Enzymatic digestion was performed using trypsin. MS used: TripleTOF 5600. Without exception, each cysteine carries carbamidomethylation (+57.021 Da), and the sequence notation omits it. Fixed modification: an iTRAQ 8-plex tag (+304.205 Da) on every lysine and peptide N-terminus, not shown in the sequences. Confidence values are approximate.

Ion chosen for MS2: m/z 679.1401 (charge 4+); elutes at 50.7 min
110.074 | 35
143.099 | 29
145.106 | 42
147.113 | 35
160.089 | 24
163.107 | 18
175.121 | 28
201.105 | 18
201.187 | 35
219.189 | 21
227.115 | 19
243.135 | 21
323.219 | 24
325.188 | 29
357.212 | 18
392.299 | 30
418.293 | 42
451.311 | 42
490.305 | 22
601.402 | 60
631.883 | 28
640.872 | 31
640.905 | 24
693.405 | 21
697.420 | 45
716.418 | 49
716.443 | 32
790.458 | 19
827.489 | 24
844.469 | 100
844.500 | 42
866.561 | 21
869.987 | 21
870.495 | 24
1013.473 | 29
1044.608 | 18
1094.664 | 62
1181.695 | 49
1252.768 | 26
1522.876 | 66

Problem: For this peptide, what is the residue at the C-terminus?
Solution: R = arginine.

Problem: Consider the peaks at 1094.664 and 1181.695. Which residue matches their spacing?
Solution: A gap of 87.031 fits serine (S), residue mass 87.032.

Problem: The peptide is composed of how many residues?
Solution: A total of 18 residues.

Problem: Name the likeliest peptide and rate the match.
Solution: EKLDSVIEFSIQDSLLIR
Estimated confidence: near certain

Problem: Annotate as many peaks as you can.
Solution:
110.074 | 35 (n/a)
143.099 | 29 (n/a)
145.106 | 42 (n/a)
147.113 | 35 (n/a)
160.089 | 24 (n/a)
163.107 | 18 (n/a)
175.121 | 28 (y1)
201.105 | 18 (n/a)
201.187 | 35 (n/a)
219.189 | 21 (n/a)
227.115 | 19 (n/a)
243.135 | 21 (n/a)
323.219 | 24 (n/a)
325.188 | 29 (n/a)
357.212 | 18 (n/a)
392.299 | 30 (n/a)
418.293 | 42 (n/a)
451.311 | 42 (n/a)
490.305 | 22 (n/a)
601.402 | 60 (y5)
631.883 | 28 (b6-H2O++)
640.872 | 31 (n/a)
640.905 | 24 (n/a)
693.405 | 21 (n/a)
697.420 | 45 (b7++)
716.418 | 49 (y6)
716.443 | 32 (n/a)
790.458 | 19 (n/a)
827.489 | 24 (n/a)
844.469 | 100 (n/a)
844.500 | 42 (y7)
866.561 | 21 (b2)
869.987 | 21 (b10-H2O++)
870.495 | 24 (b10-NH3++)
1013.473 | 29 (n/a)
1044.608 | 18 (y9)
1094.664 | 62 (b4)
1181.695 | 49 (b5)
1252.768 | 26 (n/a)
1522.876 | 66 (b8)

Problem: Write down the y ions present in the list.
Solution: y1, y5, y6, y7 and y9.

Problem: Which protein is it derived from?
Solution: Adenylate kinase 2, mitochondrial (Ak2, Q9WTP6), residues 120 to 137.